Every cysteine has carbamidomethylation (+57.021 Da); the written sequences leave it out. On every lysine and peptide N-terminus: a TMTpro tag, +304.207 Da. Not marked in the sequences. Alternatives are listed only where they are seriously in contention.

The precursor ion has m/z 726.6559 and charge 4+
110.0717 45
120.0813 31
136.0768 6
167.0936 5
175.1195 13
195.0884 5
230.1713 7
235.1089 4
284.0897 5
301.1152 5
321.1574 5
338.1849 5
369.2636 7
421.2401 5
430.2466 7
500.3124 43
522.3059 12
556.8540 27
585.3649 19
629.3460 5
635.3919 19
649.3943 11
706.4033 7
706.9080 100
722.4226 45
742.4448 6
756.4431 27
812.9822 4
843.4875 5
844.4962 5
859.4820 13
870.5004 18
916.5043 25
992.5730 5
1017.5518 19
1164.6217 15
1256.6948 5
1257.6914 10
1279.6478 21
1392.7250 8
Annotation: 175.1195: y1 +R, 338.1849: y2 +Y, 522.3059: y4 +AL, 635.3919: y5 +L, 722.4226: y6 +S, 859.4820: y7 +H, 430.2466: y7++, 916.5043: y8 +G, 1017.5518: y9 +T, 1164.6217: y10 +F, 1279.6478: y11 +D, 1392.7250: y12 +I, 369.2636: b1++ +K, 500.3124: b3++ +FD, 556.8540: b4++ +L, 585.3649: b5++ +G, 649.3943: b6++ +Q, 706.9080: b7++ +D, 756.4431: b8++ +V, 812.9822: b9++ +I, 870.5004: b10++ +D, 321.1574: y2-NH3, 421.2401: y7-H2O++, 167.0936: internal GH-CO, 195.0884: internal GH, 301.1152: internal GQD, 110.0717: imm. H, 120.0813: imm. F, 136.0768: imm. Y
Sequence: KFDLGQDVIDFTGHSLALYR
Match probability: 99%
Formula: C121[13C]14H209N29[15N]4O37
Precursor error: +3.7 ppm
Share of listed intensity explained: 90%
Backbone bonds with an ion: 17 of 19
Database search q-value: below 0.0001
Order taken from the database: F2-D3, A17-L18

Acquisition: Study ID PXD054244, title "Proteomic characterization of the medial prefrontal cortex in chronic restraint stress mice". Source species: Mus musculus. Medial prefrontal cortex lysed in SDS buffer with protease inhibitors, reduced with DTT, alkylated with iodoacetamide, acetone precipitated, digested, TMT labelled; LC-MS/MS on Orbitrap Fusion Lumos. Digested with trypsin. The measurements were made on Orbitrap Fusion Lumos.